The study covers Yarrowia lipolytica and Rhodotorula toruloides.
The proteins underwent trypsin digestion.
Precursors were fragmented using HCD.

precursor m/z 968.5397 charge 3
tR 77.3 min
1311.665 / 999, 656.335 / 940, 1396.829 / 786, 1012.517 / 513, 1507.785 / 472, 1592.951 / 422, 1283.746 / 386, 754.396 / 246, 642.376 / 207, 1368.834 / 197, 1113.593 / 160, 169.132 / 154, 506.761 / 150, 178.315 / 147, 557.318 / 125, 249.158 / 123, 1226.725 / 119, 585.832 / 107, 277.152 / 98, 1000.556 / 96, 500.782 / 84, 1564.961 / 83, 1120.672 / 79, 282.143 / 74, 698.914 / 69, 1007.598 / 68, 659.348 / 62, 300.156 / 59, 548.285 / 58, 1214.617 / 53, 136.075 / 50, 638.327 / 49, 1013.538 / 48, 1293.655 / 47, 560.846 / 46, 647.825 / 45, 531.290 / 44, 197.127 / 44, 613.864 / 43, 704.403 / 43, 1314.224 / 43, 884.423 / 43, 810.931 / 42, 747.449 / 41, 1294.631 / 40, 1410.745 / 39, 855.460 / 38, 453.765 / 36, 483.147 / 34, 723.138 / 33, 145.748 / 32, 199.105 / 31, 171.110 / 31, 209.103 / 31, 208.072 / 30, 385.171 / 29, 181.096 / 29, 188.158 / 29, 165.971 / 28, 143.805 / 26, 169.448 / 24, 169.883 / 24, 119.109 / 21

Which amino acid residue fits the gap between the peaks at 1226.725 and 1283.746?
Taking the difference yields 57.021, in agreement with glycine (G), residue mass 57.021.

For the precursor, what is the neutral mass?
2902.597 Da, found by subtracting 1.00728 from the m/z and multiplying the difference by 3.

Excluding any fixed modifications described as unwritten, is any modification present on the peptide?
None.

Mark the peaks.
531.290 (y4); 659.348 (y5); 1012.517 (y8); 506.761 (y8(2+)); 1214.617 (y10); 1311.665 (y11); 656.335 (y11(2+)); 1410.745 (y12); 1507.785 (y13); 754.396 (y13(2+)); 810.931 (y14(2+)); 1314.224 (y24(2+)); 277.152 (b2); 704.403 (b6); 1000.556 (b9); 500.782 (b9(2+)); 557.318 (b10(2+)); 1226.725 (b11); 613.864 (b11(2+)); 1283.746 (b12); 642.376 (b12(2+)); 1396.829 (b13); 698.914 (b13(2+)); 747.449 (b14(2+)); 1592.951 (b15); 548.285 (y9-H2O(2+)); 1293.655 (y11-H2O); 1294.631 (y11-NH3); 647.825 (y11-NH3(2+)); 249.158 (a2); 1368.834 (a13); 1564.961 (a15); 169.132 (int PV-CO); 197.127 (int PV); 282.143 (int PTT-H2O); 300.156 (int PTT); 136.075 (imm(Y))

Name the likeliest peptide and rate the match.
- YILASRPAQLLGLPVPTTPQQQQQQK: 0.99

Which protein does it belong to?
Exocyst complex component SEC5 (FGENESH: predicted gene_9.179, A0A0K3CJY4, Rhodotorula toruloides), residues 321 to 346; the same sequence is also encoded elsewhere (other genes: 2).